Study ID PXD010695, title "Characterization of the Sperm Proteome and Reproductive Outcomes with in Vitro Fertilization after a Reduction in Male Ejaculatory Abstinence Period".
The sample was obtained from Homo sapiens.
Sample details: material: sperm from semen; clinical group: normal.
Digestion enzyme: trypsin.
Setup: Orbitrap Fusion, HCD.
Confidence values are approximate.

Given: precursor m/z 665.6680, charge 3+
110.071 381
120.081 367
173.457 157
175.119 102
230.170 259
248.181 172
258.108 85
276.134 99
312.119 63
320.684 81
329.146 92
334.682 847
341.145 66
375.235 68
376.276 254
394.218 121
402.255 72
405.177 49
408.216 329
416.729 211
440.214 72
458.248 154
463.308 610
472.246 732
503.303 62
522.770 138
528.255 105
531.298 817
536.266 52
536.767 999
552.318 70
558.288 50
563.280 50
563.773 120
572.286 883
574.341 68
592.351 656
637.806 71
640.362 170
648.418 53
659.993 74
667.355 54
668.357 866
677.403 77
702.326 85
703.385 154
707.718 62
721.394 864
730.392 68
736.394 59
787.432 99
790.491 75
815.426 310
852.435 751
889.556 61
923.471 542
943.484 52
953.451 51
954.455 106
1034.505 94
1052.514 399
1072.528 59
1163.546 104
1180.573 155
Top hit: [+229.1629]-TAEHFQEAMEESK[+229.1629] - 99%
PTMs: a TMT 6/10/11-plex tag on the N-terminus and a TMT 6/10/11-plex tag on K13; Chemical formula: C80[13C]8H137N19[15N]2O29S; Error: +0.0 ppm; Share of listed intensity explained: 85%; Bond coverage: 11 of 12; Source protein: 45 kDa calcium-binding protein (SDF4, Q9BRK5); Position in protein: 131-143; Protein's organism: Homo sapiens; Observed mass: 1993.982 Da; Order taken from the database: T1-A2
Interpreted peaks: 110.07: imm. H; 120.08: imm. F; 230.17: cleaved tag; 258.11: int(QE); 276.13: int(FQ); 329.15: int(QEA); 334.68: b(4) 2+; 376.28: y(1); 402.26: b(2); 405.18: int(FQE); 408.22: b(5) 2+; 463.31: y(2); 472.25: b(6) 2+; 503.30: a(3); 528.26: b(7)-NH3 2+; 531.30: b(3); 536.77: b(7) 2+; 563.28: b(8)-H2O 2+; 563.77: b(8)-NH3 2+; 572.29: b(8) 2+; 574.34: y(3)-H2O; 592.35: y(3); 637.81: b(9) 2+; 640.36: a(4); 659.99: prec-NH3 3+; 668.36: b(4); 702.33: b(10) 2+; 703.39: y(4)-H2O; 721.39: y(4); 787.43: a(5); 815.43: b(5); 852.44: y(5); 923.47: y(6); 943.48: b(6); 1034.51: y(7)-H2O; 1052.51: y(7); 1072.53: b(7); 1163.55: y(8)-NH3; 1180.57: y(8)